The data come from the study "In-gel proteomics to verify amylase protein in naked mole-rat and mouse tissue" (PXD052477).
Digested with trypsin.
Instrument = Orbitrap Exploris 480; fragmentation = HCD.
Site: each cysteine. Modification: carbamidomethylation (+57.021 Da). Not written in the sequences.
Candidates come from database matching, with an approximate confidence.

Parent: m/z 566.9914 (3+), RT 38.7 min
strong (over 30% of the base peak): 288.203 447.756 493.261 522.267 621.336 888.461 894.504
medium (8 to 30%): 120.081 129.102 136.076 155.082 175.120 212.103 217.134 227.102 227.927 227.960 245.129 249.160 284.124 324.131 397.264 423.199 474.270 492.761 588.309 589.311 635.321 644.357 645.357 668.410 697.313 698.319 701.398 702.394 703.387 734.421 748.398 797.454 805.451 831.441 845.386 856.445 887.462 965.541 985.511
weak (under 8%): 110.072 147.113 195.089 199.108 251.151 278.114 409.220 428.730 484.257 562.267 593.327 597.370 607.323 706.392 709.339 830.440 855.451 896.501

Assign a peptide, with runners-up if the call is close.
GHEVVVIAPEASIHIK
Conf.: 99%
Lower-ranked matches: none found

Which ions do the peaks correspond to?
110.072	H immonium
129.102	y1-H2O+
147.113	y1+
195.089	b2+
212.103	b4++
324.131	b3+
409.220	int ASIH
423.199	b4+
447.756	y8++
474.270	y9-H2O++
522.267	b5+
597.370	y5+
621.336	b6+
668.410	y6+
734.421	b7+
797.454	y7+
805.451	b8+
894.504	y8+
965.541	y9+